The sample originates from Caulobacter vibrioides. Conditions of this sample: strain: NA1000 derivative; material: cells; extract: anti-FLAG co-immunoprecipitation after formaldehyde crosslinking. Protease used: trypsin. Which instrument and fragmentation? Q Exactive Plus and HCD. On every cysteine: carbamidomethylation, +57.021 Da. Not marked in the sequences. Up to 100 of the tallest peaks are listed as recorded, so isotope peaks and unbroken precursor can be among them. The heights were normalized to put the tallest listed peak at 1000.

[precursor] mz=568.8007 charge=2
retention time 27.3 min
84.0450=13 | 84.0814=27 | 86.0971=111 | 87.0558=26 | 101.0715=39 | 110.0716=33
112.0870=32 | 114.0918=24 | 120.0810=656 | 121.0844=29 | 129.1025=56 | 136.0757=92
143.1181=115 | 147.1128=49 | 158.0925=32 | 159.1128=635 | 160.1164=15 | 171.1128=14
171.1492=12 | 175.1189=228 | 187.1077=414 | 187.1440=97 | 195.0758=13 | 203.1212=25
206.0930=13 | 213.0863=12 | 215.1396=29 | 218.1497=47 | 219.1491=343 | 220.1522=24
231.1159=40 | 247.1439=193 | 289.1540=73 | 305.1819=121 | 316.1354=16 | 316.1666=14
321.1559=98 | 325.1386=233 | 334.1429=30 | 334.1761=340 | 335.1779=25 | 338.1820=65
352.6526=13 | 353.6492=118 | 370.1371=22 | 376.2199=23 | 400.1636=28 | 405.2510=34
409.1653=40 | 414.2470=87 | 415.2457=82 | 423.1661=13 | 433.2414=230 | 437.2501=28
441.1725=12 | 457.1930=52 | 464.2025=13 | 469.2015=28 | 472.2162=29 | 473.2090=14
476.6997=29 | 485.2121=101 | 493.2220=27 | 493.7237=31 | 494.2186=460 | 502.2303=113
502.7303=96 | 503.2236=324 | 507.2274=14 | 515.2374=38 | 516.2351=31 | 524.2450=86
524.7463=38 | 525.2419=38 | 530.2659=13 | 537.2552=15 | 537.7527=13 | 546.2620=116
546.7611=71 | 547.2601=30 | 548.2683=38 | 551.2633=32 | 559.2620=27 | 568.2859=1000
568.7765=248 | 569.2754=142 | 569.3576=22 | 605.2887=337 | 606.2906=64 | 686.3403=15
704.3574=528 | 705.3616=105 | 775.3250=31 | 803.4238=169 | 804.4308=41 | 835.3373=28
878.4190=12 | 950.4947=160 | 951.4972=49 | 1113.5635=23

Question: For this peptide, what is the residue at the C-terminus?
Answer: Lysine, written K.

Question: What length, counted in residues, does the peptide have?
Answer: Its length is 12 residues.

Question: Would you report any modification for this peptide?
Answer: No modifications to list.

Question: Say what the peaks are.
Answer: y1 at 147.1128, y2 at 218.1497, y3 at 305.1819, y4 at 376.2199, y6 at 548.2683, y7 at 605.2887, y9 at 803.4238, y10 at 950.4947, b2 at 187.1077, b3 at 334.1761, b4 at 433.2414, b7 at 704.3574, y1-H2O at 129.1025, b3-H2O at 316.1666, a2 at 159.1128, a4 at 405.2510, int VF-CO at 219.1491, int VF at 247.1439, imm K-NH3 at 84.0814, imm F at 120.0810, imm F iso1 at 121.0844, a2 iso1 at 160.1164, int VF-CO iso1 at 220.1522, b3 iso1 at 335.1779, y7 iso1 at 606.2906, b7 iso1 at 705.3616, y9 iso1 at 804.4308, y10 iso1 at 951.4972

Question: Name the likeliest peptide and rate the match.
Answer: SVFVVGDGASAK, almost certain

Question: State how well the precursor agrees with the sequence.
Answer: theoretical_mz=568.8009; error=-0.4 ppm.